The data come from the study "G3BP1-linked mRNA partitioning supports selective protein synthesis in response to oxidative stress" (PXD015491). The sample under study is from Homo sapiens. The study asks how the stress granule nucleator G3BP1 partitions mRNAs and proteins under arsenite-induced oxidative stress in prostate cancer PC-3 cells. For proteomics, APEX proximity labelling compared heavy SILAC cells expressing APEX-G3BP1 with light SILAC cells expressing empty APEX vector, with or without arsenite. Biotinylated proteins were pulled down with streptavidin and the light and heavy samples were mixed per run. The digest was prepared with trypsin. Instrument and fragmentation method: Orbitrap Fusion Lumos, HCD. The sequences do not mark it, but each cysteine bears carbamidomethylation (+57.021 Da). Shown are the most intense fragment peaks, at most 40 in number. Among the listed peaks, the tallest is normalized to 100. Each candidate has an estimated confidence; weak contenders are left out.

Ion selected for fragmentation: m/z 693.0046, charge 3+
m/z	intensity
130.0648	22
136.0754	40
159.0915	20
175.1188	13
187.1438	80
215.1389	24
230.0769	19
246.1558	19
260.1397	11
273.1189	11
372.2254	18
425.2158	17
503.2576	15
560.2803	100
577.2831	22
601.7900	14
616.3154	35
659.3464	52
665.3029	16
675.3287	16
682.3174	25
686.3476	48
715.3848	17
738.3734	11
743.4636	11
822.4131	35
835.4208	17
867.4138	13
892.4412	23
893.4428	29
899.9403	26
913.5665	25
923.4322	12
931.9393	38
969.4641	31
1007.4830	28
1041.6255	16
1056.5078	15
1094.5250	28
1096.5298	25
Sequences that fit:
- TLEEEAK(+8)TH(ox)EAQIQEMR(+10) - unlikely, 35%
- TLEEEAK(+8)THEAQIQEM(ox)R(+10) - unlikely, 15%
Marked peaks under the best match:
* 187.1438 = a2
* 215.1389 = b2
* 686.3476 = y5
* 738.3734 = y12²⁺
* 867.4138 = y14²⁺
* 892.4412 = b8-H2O
* 893.4428 = b8-NH3
* 923.4322 = y15-NH3²⁺
* 931.9393 = y15²⁺